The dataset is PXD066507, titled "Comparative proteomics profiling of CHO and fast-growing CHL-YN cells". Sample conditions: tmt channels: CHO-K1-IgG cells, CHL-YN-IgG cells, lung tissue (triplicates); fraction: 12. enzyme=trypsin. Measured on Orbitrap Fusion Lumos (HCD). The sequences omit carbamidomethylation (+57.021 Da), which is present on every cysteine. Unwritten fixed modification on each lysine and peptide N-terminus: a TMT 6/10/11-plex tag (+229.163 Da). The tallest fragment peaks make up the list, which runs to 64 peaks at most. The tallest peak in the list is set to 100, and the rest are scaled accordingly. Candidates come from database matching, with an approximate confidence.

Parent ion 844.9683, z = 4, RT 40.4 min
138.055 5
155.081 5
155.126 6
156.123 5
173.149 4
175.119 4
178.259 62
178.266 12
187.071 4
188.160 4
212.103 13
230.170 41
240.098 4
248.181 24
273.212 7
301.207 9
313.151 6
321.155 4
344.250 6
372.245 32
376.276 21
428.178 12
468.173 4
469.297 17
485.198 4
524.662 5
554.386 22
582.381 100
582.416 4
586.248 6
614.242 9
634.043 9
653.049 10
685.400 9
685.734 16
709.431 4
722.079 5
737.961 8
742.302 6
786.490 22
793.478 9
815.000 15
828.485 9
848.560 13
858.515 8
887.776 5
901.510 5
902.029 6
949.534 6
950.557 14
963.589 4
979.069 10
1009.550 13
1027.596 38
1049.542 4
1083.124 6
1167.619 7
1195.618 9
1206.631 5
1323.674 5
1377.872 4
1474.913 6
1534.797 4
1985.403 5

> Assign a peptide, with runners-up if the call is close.
AAPLPNTDGEQPGPSSGPPGKDKDK - confident

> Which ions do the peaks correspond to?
[(155.081, "internal-PG"), (187.071, "internal-GE"), (212.103, "internal-PN"), (230.170, "intact tag"), (273.212, "a1"), (301.207, "b1"), (313.151, "internal-PNT"), (344.250, "a2"), (372.245, "b2"), (376.276, "y1"), (428.178, "internal-PNTD"), (469.297, "b3"), (485.198, "internal-PNTDG"), (524.662, "y8^3"), (554.386, "a4"), (582.381, "b4"), (614.242, "internal-PNTDGE"), (634.043, "y12^3"), (653.049, "y13^3"), (685.400, "y14^3"), (685.734, "y14^3 isotope"), (737.961, "y7^2"), (786.490, "y8^2"), (793.478, "b6"), (815.000, "y9^2"), (848.560, "y3"), (858.515, "y10^2"), (902.029, "y11^2"), (950.557, "y12^2"), (963.589, "y4"), (979.069, "y13^2"), (1009.550, "b8"), (1027.596, "y14^2"), (1049.542, "b9-NH3"), (1167.619, "a10"), (1195.618, "b10"), (1323.674, "b11"), (1377.872, "y6"), (1474.913, "y7")]

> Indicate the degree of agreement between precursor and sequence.
That is an error of -0.1 ppm, since the calculated m/z is 844.9684.

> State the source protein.
Nitric oxide synthase-interacting protein (Nosip, G3ILN4), residues 133 to 157.

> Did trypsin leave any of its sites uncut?
No cut occurred after K21 and K23, so the count is 2.